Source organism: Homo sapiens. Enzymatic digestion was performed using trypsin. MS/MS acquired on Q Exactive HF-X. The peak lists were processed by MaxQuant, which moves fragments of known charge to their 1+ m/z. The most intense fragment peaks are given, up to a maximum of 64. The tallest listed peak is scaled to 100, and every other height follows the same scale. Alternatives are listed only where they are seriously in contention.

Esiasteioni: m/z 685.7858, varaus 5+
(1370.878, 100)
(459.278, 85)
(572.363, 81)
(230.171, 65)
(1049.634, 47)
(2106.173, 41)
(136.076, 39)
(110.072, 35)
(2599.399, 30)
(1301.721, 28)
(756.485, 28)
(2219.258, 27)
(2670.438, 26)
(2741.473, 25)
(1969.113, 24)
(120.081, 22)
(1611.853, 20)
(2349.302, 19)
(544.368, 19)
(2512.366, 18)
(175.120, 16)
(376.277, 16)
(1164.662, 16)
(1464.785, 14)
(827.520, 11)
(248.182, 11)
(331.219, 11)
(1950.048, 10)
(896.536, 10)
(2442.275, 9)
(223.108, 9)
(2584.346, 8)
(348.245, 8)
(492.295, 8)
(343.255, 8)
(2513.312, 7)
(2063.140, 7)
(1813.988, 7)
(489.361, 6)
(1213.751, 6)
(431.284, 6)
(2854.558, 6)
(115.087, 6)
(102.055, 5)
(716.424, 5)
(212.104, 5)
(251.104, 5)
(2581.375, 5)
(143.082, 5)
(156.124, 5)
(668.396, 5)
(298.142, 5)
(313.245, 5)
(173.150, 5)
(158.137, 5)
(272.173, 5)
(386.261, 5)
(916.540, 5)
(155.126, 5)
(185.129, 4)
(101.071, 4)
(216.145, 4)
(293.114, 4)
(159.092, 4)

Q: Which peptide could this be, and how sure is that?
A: [TMT6plex]-TQILAASYELHK[TMT6plex]FYHDAK[TMT6plex]EIFGR, probability 99%

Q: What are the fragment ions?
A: 101.071 is Imm-Q; 102.055 is Imm-E; 110.072 is Imm-H; 115.087 is internal-AA-28; 120.081 is Imm-F; 136.076 is Imm-Y; 143.082 is internal-AA; 175.120 is y1; 185.129 is internal-LA; 223.108 is internal-SY-28; 230.171 is tag ion; 251.104 is internal-SY; 293.114 is internal-YE; 331.219 is b1; 431.284 is a2; 459.278 is b2; 492.295 is y4; 544.368 is a3; 572.363 is b3; 668.396 is internal-K[TMT6plex]FY; 756.485 is b5; 827.520 is b6; 896.536 is b7-18; 1049.634 is y7; 1164.662 is y8; 1301.721 is y9; 1464.785 is y10; 1611.853 is y11; 1969.113 is y12; 2106.173 is y13; 2219.258 is y14; 2581.375 is y17-17

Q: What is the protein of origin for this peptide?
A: Spectrin beta chain, non-erythrocytic 1 (SPTBN1, Q01082), residues 1798 to 1820.

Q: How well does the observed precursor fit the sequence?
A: Computed m/z 685.7855, giving +0.4 ppm error.